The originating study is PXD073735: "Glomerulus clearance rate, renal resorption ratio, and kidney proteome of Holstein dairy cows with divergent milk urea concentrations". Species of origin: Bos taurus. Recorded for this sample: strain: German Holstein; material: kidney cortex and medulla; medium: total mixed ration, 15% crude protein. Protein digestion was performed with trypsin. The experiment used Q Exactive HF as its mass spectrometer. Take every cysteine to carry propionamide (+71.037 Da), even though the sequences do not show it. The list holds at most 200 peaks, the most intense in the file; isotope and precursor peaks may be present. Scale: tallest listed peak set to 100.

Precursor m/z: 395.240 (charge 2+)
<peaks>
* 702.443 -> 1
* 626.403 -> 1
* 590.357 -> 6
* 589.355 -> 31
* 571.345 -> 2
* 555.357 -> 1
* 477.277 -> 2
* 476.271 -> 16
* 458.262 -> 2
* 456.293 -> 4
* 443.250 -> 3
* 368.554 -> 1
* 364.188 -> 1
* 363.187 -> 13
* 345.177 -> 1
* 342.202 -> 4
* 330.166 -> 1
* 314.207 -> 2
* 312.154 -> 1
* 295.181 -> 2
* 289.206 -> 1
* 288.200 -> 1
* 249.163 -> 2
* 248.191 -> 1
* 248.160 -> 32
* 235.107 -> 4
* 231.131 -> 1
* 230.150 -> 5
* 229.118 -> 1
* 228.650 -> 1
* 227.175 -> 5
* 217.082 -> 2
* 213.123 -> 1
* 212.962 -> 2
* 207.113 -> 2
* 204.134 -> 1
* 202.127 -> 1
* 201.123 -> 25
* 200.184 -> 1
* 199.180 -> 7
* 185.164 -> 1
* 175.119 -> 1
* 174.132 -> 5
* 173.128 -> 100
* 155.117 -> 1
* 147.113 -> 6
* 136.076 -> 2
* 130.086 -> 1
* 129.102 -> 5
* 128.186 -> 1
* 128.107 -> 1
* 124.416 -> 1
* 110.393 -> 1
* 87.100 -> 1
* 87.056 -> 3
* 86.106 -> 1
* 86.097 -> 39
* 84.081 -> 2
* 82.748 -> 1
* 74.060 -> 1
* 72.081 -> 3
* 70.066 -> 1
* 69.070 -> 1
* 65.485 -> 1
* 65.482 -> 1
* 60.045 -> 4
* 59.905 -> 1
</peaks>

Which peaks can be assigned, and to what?
y1+ +K (147.113), y2+ +T (248.160), y3+ +D (363.187), y4+ +L (476.271), y5+ +I (589.355), y5++ (295.181), y6+ +L (702.443), b2+ +SL (201.123), b3+ +I (314.207), y1-H2O+ (129.102), y1-NH3+ (130.086), y2-H2O+ (230.150), y2-NH3+ (231.131), y3-H2O+ (345.177), y4-H2O+ (458.262), y5-H2O+ (571.345), a1+ (60.045), a2+ (173.128), LI-CO internal (199.180), DT internal (217.082), LI internal (227.175), LD internal (229.118), LDT-H2O internal (312.154), LDT internal (330.166), ILD internal (342.202), ILDT internal (443.250), immonium T (74.060), immonium K-NH3 (84.081), immonium L/I (86.097), immonium L/I 13C (87.100), a2+ 13C (174.132), LI-CO internal 13C (200.184), b2+ 13C (202.127), y2+ 13C (249.163), y3+ 13C (364.188), y4+ 13C (477.277), y5+ 13C (590.357)

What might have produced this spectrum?
SLILDTK
Match confidence: very strong, 99%